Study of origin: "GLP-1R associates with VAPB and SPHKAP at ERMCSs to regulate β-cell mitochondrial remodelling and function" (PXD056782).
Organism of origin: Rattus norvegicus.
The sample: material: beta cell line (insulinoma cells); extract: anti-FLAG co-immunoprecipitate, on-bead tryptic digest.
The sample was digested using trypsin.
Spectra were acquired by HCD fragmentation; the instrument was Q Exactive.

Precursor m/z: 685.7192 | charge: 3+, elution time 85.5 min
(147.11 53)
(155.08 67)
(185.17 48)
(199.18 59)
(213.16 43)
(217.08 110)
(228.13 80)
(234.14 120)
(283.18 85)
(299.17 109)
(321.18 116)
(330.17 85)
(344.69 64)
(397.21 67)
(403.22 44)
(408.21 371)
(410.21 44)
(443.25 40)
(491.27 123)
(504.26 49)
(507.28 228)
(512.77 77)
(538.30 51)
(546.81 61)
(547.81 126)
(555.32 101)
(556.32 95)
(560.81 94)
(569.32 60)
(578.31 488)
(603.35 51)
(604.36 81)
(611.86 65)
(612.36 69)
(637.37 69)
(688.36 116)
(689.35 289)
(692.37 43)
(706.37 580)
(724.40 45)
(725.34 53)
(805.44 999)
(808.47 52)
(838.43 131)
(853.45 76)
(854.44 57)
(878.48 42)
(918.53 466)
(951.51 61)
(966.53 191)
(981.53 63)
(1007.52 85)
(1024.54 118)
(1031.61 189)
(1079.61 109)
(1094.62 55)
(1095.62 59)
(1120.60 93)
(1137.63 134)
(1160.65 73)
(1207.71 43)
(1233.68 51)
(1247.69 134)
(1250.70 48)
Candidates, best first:
1. [Carbamyl]-KKPAGPSVSELIVQAVSSSK: 85%
Modified residues: carbamylation on the N-terminus
Calculated mass: 2054.1372 Da
Precursor error: -0.7 ppm
Explained intensity: 74%
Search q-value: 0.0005
From protein: Histone H1.1 (H1-1, D4A3K5)
Residues: 35-54
Organism: Rattus norvegicus
Fragment assignments: 147.11 [y1], 155.08 [internal GP], 185.17 [internal IV-CO], 213.16 [internal IV], 217.08 [internal SE], 228.13 [internal VQ], 234.14 [y2], 283.18 [b2-NH3], 299.17 [internal VQA], 321.18 [y3], 330.17 [internal SEL], 344.69 [y7-H2O^2+], 403.22 [y8^2+], 408.21 [y4], 443.25 [internal SELI], 504.26 [b10-NH3^2+], 507.28 [y5], 512.77 [b10^2+], 569.32 [b11^2+], 578.31 [y6], 604.36 [b6-H2O], 688.36 [y7-H2O], 689.35 [y7-NH3], 692.37 [b7-NH3], 706.37 [y7], 805.44 [y8], 808.47 [b8], 878.48 [y18^2+], 918.53 [y9], 1007.52 [b10-NH3], 1024.54 [b10], 1031.61 [y10], 1120.60 [b11-NH3], 1137.63 [b11], 1160.65 [y11], 1233.68 [b12-NH3], 1247.69 [y12]